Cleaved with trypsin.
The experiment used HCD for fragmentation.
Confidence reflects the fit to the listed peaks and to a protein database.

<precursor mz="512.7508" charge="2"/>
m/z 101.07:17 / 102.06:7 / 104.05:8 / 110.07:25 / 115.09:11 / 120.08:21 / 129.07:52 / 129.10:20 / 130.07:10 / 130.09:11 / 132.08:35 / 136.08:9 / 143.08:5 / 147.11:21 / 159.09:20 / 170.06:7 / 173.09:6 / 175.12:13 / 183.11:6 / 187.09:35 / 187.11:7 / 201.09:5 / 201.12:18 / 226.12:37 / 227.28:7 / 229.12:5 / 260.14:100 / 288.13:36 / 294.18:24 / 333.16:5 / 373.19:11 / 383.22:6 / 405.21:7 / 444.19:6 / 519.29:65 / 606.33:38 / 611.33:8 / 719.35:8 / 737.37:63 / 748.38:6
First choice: TWMSPQFK
ID confidence: almost certain
Modified residues: none
Elemental formula: C48H69N11O12S
Error: +2.2 ppm
Share of listed intensity explained: 64%
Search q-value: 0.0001
Observed mass: 1023.487 Da
Assigned peaks:
- immonium Q, 101.07
- immonium M, 104.05
- immonium F, 120.08
- y1-18, 129.10
- y1-17, 130.09
- y1, 147.11
- immonium W, 159.09
- int. PQ, 226.12
- a2, 260.14
- b2, 288.13
- y2, 294.18
- int. PQF, 373.19
- y3-17, 405.21
- int. MSPQ, 444.19
- y4, 519.29
- y5, 606.33
- y6-18, 719.35
- y6, 737.37